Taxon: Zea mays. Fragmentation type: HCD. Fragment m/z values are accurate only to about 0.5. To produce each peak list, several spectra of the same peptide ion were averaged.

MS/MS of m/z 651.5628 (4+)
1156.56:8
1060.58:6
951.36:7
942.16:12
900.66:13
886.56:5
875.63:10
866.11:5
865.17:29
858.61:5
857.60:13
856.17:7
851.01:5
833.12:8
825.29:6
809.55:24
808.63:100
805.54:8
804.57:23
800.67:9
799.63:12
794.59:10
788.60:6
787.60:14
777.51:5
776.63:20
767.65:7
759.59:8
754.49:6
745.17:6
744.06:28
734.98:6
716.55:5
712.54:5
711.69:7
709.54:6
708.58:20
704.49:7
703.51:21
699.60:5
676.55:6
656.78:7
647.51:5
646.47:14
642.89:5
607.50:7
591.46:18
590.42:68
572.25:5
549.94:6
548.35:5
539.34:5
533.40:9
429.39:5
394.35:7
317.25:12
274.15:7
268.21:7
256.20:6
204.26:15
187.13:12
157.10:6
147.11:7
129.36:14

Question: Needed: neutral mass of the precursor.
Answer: 2602.222 Da [(m/z − 1.00728) × 4].

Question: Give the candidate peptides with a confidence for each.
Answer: SPM[Oxidation]KPEQHFDSDAELATLGSEIGK
Confidence in the match: 99%

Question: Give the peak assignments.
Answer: y1 +K at 147.11; y2 +G at 204.26; y3 +I at 317.25; y5 +SE at 533.40; y6 +G at 590.42; y7 +L at 703.51; y8 +T at 804.57; y9 +A at 875.63; b9²⁺ at 549.94; b10²⁺ +D at 607.50; b12²⁺ +SD at 708.58; b13²⁺ +A at 744.06; b14²⁺ +E at 808.63; b15²⁺ +L at 865.17; b16²⁺ +A at 900.66; y2-NH3 at 187.13; y8-NH3 at 787.60; y9-H2O at 857.60; y17-H2O²⁺ at 886.56; b14-H2O²⁺ at 799.63; b17-H2O²⁺ at 942.16; a2 at 157.10; y6+i at 591.46; y7+i at 704.49; y8-NH3+i at 788.60; y8+i at 805.54

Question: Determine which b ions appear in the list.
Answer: b9, b10, b12, b13, b14, b15 and b16.

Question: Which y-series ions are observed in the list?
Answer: y1, y2, y3, y5, y6, y7, y8 and y9.